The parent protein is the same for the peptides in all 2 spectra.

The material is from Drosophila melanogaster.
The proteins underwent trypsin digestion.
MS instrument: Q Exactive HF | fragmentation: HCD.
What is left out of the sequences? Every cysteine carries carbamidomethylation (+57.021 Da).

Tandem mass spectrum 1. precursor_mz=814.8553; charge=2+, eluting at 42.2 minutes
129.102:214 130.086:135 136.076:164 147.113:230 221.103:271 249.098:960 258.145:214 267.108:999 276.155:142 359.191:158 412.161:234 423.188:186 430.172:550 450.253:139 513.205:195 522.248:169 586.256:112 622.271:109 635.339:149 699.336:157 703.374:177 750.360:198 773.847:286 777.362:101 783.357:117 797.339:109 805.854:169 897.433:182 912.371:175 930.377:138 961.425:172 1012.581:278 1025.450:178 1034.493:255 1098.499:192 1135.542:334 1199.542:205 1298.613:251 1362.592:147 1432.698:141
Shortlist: {"EHYTHFDLYM(ox)EK": "99%"}
Fragment assignments: y1-H2O = 129.102, y1-NH3 = 130.086, imm(Y) = 136.076, y1 = 147.113, b2-H2O = 249.098, y2-H2O = 258.145, b2 = 267.108, y2 = 276.155, y3-CH4SO = 359.191, b3-H2O = 412.161, y3 = 423.188, b3 = 430.172, b4-H2O = 513.205, y4 = 586.256, y5-CH4SO = 635.339, y5 = 699.336, b6-H2O = 797.339, parent-H2O++ = 805.854, y7-CH4SO = 897.433, b7-H2O = 912.371, b7 = 930.377, y7 = 961.425, b8-H2O = 1025.450, y8-CH4SO = 1034.493, y8 = 1098.499, y9-CH4SO = 1135.542, y9 = 1199.542, y10-CH4SO = 1298.613, y10 = 1362.592

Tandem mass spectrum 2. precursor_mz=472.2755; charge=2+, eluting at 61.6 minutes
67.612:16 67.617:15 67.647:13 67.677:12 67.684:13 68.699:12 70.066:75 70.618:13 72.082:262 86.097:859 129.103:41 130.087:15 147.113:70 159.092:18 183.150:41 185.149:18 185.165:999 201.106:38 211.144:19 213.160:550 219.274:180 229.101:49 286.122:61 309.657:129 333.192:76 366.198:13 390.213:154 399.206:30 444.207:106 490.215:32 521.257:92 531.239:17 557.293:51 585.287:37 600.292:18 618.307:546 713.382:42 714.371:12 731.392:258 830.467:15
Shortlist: {"LVLPMGWK": "99%"}
Fragment assignments: imm(P) = 70.066, imm(V) = 72.082, imm(L/I) = 86.097, y1-H2O = 129.103, y1-NH3 = 130.087, y1 = 147.113, imm(W) = 159.092, int LP-CO = 183.150, a2 = 185.165, int PM-CO = 201.106, int LP = 211.144, b2 = 213.160, int PM = 229.101, int PMG = 286.122, y5++ = 309.657, y2 = 333.192, y6++ = 366.198, y3 = 390.213, int LPMG = 399.206, y4 = 521.257, y5 = 618.307, y6-NH3 = 714.371, y6 = 731.392, y7 = 830.467

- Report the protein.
  Larval serum protein 1 alpha chain (Lsp1alpha, P11995).

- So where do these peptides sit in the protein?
  EHYTHFDLYMEK (67-78), LVLPMGWK (703-710).

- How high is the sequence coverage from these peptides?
  Residue count: 20 covered of 816 total (2%).